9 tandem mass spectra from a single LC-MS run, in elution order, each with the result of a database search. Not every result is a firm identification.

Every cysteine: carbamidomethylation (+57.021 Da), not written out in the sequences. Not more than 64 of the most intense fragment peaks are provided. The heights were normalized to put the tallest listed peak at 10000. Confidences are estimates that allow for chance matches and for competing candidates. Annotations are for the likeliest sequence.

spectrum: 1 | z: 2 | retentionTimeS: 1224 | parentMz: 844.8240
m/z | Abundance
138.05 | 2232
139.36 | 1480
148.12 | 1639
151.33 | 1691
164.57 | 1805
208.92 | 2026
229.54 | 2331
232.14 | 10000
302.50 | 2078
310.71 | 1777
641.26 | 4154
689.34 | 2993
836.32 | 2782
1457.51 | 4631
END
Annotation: 232.14 = y2, 1457.51 = b12, 641.26 = y11^2, 689.34 = y6, 836.32 = precursor-NH3^2
Best candidate: EYDECTSDGREDGR [0.60]
Precursor neutral mass: 1687.633 Da

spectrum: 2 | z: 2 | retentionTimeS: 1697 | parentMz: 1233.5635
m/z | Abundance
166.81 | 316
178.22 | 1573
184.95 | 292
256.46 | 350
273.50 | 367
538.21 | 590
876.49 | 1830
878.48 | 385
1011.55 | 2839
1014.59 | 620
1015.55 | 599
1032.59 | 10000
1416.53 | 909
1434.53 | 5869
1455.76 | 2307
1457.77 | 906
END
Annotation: 1032.59 = y9, 1434.53 = b12, 1416.53 = b12-H2O, 1015.55 = y9-NH3
Best candidate: DM[+15.9949]FTEFCTTGDIIGELSCLLK [0.60]
Precursor neutral mass: 2465.112 Da

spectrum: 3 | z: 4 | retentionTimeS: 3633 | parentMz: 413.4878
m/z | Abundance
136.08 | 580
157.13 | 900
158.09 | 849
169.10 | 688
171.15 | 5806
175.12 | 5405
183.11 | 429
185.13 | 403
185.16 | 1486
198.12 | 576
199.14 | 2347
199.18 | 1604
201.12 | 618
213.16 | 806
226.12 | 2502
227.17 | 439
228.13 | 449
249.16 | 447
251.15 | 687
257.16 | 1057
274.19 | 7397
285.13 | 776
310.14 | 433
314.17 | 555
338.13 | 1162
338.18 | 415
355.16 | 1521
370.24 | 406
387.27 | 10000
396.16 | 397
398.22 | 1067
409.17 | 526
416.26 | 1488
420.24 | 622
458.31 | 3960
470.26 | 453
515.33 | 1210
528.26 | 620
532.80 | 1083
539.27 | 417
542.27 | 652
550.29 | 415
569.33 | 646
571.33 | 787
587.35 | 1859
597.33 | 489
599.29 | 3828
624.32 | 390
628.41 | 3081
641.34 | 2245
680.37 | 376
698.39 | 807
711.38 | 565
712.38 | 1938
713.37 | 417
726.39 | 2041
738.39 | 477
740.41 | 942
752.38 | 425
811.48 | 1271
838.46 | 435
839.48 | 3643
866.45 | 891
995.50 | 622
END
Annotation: 387.27 = y3, 274.19 = y2, 171.15 = a2, 175.12 = y1, 458.31 = y4, 839.48 = b7, 226.12 = internal PQ, 199.14 = b2, 726.39 = b6, 587.35 = y5, 355.16 = internal PQE, 185.16 = internal LV-CO, 811.48 = a7, 532.80 = b9^2, 398.22 = y7-NH3^2, 257.16 = y2-NH3, 157.13 = internal AL-CO, 158.09 = y1-NH3, 698.39 = a6, 213.16 = internal LV, 571.33 = b5-H2O, 285.13 = internal FH, 251.15 = internal HI, 420.24 = b7^2, 528.26 = internal DKFH, 198.12 = internal PQ-CO, 314.17 = b3, 370.24 = y3-NH3, 185.13 = internal AL, 624.32 = b11-NH3^2, 680.37 = b12-H2O^2
Best candidate: VVDKFHIPQEALVR [0.99]
Calculated monoisotopic mass: 1649.9253 Da | Explained intensity: 68% | Bonds covered: 9 of 13 | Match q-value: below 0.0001 | Precursor neutral mass: 1649.922 Da | Order taken from the database: K4-H6, P8-Q9

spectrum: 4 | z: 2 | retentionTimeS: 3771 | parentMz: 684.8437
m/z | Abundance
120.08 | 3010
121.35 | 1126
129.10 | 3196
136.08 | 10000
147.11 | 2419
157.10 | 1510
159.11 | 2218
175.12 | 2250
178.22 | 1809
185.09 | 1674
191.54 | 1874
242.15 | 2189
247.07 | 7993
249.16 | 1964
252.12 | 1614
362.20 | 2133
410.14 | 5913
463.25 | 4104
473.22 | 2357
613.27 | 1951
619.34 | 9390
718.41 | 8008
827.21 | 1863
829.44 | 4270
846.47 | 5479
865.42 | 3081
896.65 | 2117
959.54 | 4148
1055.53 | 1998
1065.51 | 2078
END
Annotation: 136.08 = imm Y, 619.34 = y6, 718.41 = y7, 247.07 = b2, 410.14 = b3, 846.47 = y8, 829.44 = y8-NH3, 959.54 = y9, 463.25 = y4, 129.10 = y1-H2O, 147.11 = y1, 242.15 = internal LQ, 362.20 = y3, 157.10 = internal VG
Best candidate: MDYLQVGVTSQK [0.99]
Calculated monoisotopic mass: 1367.6755 Da | Explained intensity: 68% | Bonds covered: 8 of 11 | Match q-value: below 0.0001 | Precursor neutral mass: 1367.673 Da | Order taken from the database: M1-D2, G7-V8, S10-Q11

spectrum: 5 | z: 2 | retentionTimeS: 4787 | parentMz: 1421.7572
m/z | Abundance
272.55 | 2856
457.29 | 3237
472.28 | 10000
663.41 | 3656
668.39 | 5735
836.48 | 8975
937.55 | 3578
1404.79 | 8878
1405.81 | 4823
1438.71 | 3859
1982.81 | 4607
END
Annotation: 472.28 = y4, 836.48 = y8, 1404.79 = y14, 668.39 = y6, 1438.71 = b13, 937.55 = y9
Best candidate: AESKPEEEEPAKLPAVTVTPAPVPDIK [0.60]
Precursor neutral mass: 2841.500 Da

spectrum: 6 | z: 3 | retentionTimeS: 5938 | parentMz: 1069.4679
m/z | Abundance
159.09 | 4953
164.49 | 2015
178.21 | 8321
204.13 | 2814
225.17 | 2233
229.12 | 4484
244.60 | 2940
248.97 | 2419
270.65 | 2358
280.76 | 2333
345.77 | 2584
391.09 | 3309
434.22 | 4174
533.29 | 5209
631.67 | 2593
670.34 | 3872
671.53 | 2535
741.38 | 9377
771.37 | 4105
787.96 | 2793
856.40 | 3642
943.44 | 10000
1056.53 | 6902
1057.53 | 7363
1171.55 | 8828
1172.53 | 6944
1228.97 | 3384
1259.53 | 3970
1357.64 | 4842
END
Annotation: 943.44 = y8, 741.38 = y6, 1171.55 = y10, 1057.53 = y9 isotope, 1056.53 = y9, 533.29 = y4, 159.09 = imm W, 1357.64 = y11, 229.12 = b2, 434.22 = y3, 771.37 = b6, 670.34 = y5, 856.40 = y7, 391.09 = internal CDD
Best candidate: VEIYHEGSWGTICDDSWDLSDAHVVCR [0.90]
Calculated monoisotopic mass: 3205.3869 Da | Explained intensity: 62% | Bonds covered: 11 of 26 | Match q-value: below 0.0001 | Precursor neutral mass: 3205.382 Da | Order taken from the database: V1-E2, I3-E6, G7-S16, V25-R27

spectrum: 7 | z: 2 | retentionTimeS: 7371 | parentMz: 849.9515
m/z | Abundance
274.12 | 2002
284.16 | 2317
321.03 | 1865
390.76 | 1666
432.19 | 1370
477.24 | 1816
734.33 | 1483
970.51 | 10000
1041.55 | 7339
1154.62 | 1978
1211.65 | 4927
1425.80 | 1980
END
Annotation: 970.51 = y8, 1041.55 = y9, 1211.65 = y11, 274.12 = b2, 1154.62 = y10, 432.19 = internal CTIG
Best candidate: ICTIGIAPWGVIENR [0.90]
Calculated monoisotopic mass: 1697.8923 Da | Explained intensity: 71% | Bonds covered: 5 of 14 | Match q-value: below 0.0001 | Precursor neutral mass: 1697.888 Da | Order taken from the database: I1-C2, T3-I4, P8-R15

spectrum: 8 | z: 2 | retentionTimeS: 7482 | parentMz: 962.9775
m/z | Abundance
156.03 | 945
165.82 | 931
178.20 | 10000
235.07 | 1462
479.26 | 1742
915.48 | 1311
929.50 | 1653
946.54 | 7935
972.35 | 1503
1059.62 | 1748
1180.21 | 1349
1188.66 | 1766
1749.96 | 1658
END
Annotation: 946.54 = y9, 1188.66 = y11, 1059.62 = y10, 479.26 = y4, 929.50 = y9-NH3, 235.07 = b2
Best candidate: SM[+15.9949]M[+15.9949]GGGLAEIPGLSINFAK [0.90]
Calculated monoisotopic mass: 1923.9434 Da | Explained intensity: 48% | Bonds covered: 5 of 18 | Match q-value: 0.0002 | Precursor neutral mass: 1923.940 Da | Order taken from the database: S1-M2, M3-A8, P11-I15, N16-K19

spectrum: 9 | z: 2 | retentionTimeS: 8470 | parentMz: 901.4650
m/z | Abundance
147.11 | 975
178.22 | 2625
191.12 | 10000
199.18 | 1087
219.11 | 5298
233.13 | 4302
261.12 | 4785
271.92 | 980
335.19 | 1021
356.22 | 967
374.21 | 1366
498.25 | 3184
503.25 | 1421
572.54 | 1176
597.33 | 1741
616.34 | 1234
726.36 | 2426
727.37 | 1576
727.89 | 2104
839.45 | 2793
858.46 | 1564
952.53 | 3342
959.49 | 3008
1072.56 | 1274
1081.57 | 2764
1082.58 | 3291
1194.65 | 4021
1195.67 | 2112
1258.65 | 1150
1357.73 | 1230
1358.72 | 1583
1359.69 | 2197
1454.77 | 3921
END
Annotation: 191.12 = a2, 219.11 = b2, 261.12 = internal PY, 233.13 = internal PY-CO, 1194.65 = y10, 1454.77 = y12, 952.53 = y8, 1082.58 = y9 isotope, 498.25 = y4, 839.45 = y7, 1081.57 = y9, 726.36 = y6, 727.89 = y12^2, 597.33 = y5, 503.25 = internal EPYL, 374.21 = internal PYL, 616.34 = internal PYLEI, 1357.73 = y11, 335.19 = y3, 147.11 = y1, 356.22 = internal LEI
Best candidate: AFEPYLEILEVYSTK [0.99]
Calculated monoisotopic mass: 1800.9186 Da | Explained intensity: 75% | Bonds covered: 12 of 14 | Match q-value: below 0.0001 | Precursor neutral mass: 1800.915 Da | Order taken from the database: A1-F2, S13-T14

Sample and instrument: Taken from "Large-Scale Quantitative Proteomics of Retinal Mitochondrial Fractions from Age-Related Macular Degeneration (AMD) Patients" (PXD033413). Source species: Homo sapiens. Recorded for this sample: material: retinal pigment epithelium, organelle-enriched fraction; clinical group: early AMD (Minnesota Grading System stage 2). For digestion, trypsin was used. Analysis was carried out on Orbitrap Fusion Lumos.